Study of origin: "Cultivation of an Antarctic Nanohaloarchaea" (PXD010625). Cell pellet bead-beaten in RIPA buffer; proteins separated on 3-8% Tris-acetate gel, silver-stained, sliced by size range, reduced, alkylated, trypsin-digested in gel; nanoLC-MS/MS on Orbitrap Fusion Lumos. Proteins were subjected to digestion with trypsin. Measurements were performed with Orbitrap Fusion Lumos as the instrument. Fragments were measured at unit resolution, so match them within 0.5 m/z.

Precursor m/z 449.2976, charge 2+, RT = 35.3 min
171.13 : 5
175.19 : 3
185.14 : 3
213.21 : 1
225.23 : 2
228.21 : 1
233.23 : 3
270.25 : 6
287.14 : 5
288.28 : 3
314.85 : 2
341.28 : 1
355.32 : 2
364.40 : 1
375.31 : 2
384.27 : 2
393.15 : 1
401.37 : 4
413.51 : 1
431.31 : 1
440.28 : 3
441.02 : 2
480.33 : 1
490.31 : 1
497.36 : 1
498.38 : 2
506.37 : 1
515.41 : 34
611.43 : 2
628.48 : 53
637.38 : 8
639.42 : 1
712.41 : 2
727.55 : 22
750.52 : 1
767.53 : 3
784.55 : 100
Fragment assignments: {"175.19": "y1 +R", "288.28": "y2 +L", "401.37": "y3 +I", "515.41": "y4 +N", "628.48": "y5 +I", "727.55": "y6 +V", "784.55": "y7 +G", "171.13": "b2 +IG", "384.27": "y3-NH3", "498.38": "y4-NH3", "767.53": "y7-NH3", "440.28": "prec-H2O²⁺"}
What it could be:
#1 IGVINILR - 99%
Chemical formula: C41H76N12O10 | Calculated mass: 896.5807 Da | Share of listed intensity explained: 82% | Bond coverage: 7 of 7 | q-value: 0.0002 | Order taken from the database: none